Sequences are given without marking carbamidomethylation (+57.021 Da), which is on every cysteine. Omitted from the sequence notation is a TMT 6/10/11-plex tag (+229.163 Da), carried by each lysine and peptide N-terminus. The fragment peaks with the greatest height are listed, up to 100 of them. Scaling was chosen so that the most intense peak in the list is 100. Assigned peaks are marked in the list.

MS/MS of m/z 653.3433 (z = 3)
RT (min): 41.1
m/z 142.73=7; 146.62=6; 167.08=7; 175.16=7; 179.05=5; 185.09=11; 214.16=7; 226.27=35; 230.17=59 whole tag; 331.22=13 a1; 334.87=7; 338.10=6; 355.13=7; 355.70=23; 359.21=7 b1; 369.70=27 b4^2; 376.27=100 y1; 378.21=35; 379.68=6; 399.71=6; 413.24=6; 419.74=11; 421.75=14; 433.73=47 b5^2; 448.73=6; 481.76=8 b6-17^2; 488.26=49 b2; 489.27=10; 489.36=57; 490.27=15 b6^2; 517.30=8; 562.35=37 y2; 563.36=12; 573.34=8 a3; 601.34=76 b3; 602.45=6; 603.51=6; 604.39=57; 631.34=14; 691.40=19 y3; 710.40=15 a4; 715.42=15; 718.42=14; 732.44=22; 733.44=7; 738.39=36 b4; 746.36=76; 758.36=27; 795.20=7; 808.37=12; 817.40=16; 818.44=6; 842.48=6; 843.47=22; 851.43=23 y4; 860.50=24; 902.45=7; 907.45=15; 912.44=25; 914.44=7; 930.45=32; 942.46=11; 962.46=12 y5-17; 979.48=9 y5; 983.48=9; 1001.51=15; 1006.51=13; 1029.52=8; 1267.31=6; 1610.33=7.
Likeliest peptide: EELHQLQCEWK 99%
Modifications: only the fixed ones; Elemental formula: C81[13C]8H138N20[15N]2O25S; Monoisotopic mass: 1957.0133 Da; Bonds covered: 10 of 10; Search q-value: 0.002; Protein: Midasin (MDN1, Q9NU22); Species: Homo sapiens; Measured neutral mass: 1957.008 Da; Order not fixed by the main ion series: none

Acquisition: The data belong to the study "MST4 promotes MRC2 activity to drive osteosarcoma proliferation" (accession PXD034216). The analysed material came from Homo sapiens. The sample: strain: SaOS-2; material: osteosarcoma cells; tmt mix: MST4 overexpression and empty vector control, three replicates each. Proteins were cut into peptides with trypsin. Spectra were acquired by HCD fragmentation; the instrument was Orbitrap Fusion.